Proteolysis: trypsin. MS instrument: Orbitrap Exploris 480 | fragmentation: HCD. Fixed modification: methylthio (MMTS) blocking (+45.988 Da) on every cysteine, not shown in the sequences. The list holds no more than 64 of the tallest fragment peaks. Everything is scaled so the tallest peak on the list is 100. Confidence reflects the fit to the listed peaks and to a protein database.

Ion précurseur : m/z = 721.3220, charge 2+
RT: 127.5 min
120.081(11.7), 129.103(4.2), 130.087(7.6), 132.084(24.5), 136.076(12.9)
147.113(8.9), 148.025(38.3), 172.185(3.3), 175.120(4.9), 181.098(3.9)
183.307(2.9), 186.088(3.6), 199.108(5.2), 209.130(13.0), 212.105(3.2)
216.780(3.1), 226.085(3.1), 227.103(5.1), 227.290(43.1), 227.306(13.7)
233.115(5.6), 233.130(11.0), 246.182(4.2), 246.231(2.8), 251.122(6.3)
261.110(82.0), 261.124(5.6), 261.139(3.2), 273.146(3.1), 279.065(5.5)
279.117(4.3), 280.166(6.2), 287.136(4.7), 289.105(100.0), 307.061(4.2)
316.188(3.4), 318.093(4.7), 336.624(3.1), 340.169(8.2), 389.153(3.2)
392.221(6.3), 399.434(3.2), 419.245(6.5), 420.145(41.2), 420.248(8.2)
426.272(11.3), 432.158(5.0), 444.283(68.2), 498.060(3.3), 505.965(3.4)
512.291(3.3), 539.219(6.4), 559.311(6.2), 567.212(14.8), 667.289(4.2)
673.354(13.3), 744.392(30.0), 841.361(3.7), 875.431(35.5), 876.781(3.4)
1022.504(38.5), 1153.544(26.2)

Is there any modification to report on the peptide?
Yes (an acetaldehyde adduct on the N-terminus).

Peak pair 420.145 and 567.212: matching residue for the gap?
Gap of 147.067 observed, consistent with residue mass 147.068 for phenylalanine (F).

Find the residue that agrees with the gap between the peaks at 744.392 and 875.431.
The difference is 131.039, which corresponds to methionine (M), residue mass 131.040.

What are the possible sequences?
- [Delta:H(2)C(2)]-ICMFMANDPTVK | 0.90

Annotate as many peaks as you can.
- imm. F, 120.08
- y1-H2O, 129.10
- y1-NH3, 130.09
- y1, 147.11
- internal PT-H2O, 181.10
- internal AN, 186.09
- internal PT, 199.11
- y2, 246.18
- internal MF-CO, 251.12
- a2, 261.11
- internal MF, 279.12
- b2, 289.11
- b3, 420.15
- y4-H2O, 426.27
- internal MAND, 432.16
- y4, 444.28
- a4, 539.22
- y5, 559.31
- b4, 567.21
- y6, 673.35
- y7, 744.39
- y8, 875.43
- y9, 1022.50
- y10, 1153.54